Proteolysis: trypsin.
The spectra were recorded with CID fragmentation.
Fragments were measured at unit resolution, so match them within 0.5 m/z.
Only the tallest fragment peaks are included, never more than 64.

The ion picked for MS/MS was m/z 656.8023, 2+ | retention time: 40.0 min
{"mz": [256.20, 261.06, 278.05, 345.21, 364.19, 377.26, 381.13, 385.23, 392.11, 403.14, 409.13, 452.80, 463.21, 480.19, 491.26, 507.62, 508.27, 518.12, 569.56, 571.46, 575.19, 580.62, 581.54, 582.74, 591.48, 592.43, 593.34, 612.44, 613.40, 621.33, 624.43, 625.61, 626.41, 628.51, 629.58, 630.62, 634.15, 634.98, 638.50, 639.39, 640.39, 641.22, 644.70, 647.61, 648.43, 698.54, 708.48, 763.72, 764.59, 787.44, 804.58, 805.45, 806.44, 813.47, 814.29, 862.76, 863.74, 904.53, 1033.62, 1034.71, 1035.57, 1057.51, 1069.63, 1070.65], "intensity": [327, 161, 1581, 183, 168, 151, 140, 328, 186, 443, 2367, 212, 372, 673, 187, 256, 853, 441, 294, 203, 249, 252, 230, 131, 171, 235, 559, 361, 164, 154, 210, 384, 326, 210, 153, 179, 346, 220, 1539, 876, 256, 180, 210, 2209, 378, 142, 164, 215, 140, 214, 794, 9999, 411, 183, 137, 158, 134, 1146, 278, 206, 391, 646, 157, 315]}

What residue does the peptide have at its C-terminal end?
That is arginine (R).

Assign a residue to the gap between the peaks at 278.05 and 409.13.
The step is 131.08; methionine (M) has residue mass 131.04 and matches it.

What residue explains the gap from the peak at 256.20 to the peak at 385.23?
Here the gap is 129.03, a match for glutamate (E) with its residue mass of 129.04.

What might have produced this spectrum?
YNMVPDHAEAR[+10.0083]
Estimated probability: 99%

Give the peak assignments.
256.20 y2
278.05 b2
385.23 y3
409.13 b3
452.80 y8++
480.19 a4
508.27 b4
593.34 y5
647.61 prec-H2O++
787.44 y7-H2O
805.45 y7
806.44 y7 isotope
904.53 y8
1035.57 y9
1057.51 b9